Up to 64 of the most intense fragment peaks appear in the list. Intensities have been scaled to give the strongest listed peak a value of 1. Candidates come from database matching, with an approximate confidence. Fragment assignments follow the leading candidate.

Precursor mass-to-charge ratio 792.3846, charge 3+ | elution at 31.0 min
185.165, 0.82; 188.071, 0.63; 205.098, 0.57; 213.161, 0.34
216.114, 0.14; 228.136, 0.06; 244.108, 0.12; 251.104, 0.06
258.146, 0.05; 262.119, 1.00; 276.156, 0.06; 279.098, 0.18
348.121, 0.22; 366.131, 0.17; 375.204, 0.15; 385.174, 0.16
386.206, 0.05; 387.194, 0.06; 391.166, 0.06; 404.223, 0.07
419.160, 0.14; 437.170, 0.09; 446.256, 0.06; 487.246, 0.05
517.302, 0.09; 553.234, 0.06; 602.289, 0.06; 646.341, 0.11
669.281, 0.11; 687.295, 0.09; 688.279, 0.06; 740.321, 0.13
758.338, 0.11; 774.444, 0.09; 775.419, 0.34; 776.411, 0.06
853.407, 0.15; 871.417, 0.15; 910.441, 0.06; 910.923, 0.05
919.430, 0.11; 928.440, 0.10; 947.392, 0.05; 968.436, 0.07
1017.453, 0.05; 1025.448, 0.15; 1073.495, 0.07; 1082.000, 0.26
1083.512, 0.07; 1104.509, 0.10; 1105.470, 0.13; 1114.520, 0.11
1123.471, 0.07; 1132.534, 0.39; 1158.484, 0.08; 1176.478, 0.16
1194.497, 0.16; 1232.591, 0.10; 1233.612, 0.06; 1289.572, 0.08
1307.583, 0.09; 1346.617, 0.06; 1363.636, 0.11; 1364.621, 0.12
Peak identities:
ion	m/z
y2	276.16
y4	517.30
y5	646.34
y9	1104.51
y10	1232.59
y11	1363.64
y14++	853.41
y15++	910.92
y16++	968.44
y17++	1025.45
y18++	1082.00
b2	213.16
y2-H2O	258.15
y3-H2O	386.21
y3-NH3	387.19
y11-NH3	1346.62
y18-NH3++	1073.50
a2	185.17
Top candidate: LVLNDDNDIMKDDVEELQEK (99%)
Calculated monoisotopic mass: 2374.1210 Da
Share of listed intensity explained: 28%
Measured neutral mass: 2374.132 Da
Order not fixed by the main ion series: L1-V2, N7-I9, D12-E15, L17-Q18, E19-K20

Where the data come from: For digestion, trypsin was used. Peptide fragmentation: HCD.